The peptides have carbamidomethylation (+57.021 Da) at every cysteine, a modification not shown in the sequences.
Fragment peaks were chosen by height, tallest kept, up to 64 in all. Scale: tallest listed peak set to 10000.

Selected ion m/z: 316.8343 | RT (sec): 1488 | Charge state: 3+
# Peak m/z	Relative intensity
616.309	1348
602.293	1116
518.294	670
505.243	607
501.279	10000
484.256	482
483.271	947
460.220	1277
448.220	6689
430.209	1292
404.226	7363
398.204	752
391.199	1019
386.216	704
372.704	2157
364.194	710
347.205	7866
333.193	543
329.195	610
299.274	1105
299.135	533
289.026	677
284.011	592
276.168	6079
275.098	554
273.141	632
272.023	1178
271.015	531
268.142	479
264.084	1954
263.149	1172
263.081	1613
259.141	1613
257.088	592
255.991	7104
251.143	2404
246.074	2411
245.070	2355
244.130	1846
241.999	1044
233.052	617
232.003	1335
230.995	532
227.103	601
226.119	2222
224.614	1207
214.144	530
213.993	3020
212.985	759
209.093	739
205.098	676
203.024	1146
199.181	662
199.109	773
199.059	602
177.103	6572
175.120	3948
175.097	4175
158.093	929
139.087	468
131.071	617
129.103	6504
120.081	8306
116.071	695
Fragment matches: 175.12 -> y(1), 276.17 -> y(2), 347.21 -> y(3), 404.23 -> y(4), 501.28 -> y(5), 251.14 -> y(5)(2+), 616.31 -> y(6), 372.70 -> y(7)(2+), 205.10 -> b(2), 333.19 -> b(3), 448.22 -> b(4), 224.61 -> b(4)(2+), 273.14 -> b(5)(2+), 602.29 -> b(6), 158.09 -> y(1)-NH3, 259.14 -> y(2)-NH3, 329.20 -> y(3)-H2O, 386.22 -> y(4)-H2O, 483.27 -> y(5)-H2O, 484.26 -> y(5)-NH3, 364.19 -> y(7)-NH3(2+), 430.21 -> b(4)-H2O, 177.10 -> a(2), 226.12 -> internal-PGA, 244.13 -> internal-KD, 391.20 -> internal-FKD, 398.20 -> internal-KDPG, 120.08 -> F immonium
Candidates: {"GFKDPGATR": "high, 99%"}
Mods: none
Calculated monoisotopic mass: 947.4825 Da
Bonds covered: 7 of 8
From protein: Protein KRBA1 (KRBA1, A5PL33)
Position in protein: 586-594
Taxon: Homo sapiens
Precursor neutral mass: 947.481 Da
Residues whose order the peaks leave open: G1-F2

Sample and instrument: The sample was obtained from Homo sapiens. Digested with trypsin. The peptide ions were fragmented by HCD.